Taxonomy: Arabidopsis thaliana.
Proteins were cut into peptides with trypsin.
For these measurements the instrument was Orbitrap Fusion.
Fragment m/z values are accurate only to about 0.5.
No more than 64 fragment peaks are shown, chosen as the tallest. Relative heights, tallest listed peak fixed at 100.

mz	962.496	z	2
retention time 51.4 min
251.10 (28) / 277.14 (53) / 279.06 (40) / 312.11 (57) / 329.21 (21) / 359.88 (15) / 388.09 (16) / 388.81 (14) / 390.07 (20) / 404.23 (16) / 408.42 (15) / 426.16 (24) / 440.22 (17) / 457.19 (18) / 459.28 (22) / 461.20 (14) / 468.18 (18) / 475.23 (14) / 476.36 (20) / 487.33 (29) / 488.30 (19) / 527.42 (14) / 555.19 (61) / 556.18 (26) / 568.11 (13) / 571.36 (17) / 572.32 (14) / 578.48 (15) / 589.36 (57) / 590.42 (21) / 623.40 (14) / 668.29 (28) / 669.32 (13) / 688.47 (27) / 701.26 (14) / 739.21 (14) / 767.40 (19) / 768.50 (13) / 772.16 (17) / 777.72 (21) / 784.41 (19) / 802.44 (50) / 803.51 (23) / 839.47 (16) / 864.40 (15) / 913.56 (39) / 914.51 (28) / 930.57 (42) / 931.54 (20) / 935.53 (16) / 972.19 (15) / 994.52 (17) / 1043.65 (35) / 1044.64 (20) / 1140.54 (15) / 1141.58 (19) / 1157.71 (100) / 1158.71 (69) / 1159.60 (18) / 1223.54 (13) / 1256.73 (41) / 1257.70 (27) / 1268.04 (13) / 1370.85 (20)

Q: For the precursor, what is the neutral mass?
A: Subtract 1.00728 from the m/z and multiply the result by 2: 1922.977 Da.

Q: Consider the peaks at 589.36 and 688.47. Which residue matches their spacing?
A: The distance between the peaks is 99.11, which fits the residue mass of valine (V), 99.07.

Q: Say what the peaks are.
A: a2 (251.10), b2 (279.06), y3-H2O (329.21), y4 (404.23), b3 (426.16), y5 (475.23), b4 (555.19), b4 M+1 (556.18), y7-H2O (571.36), y7 (589.36), y7 M+1 (590.42), b5 (668.29), b5 M+1 (669.32), y8 (688.47), b6 (767.40), y9-H2O (784.41), y9 (802.44), y9 M+1 (803.51), b7-NH3 (864.40), y10 (930.57), y10 M+1 (931.54), b8 (994.52), y11 (1043.65), y11 M+1 (1044.64), y12 (1157.71), y12 M+1 (1158.71), y13 (1256.73), y13 M+1 (1257.70)

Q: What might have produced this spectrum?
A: DYFELVNIQNVGGAGSIK
Reliability: firm
Could also be: none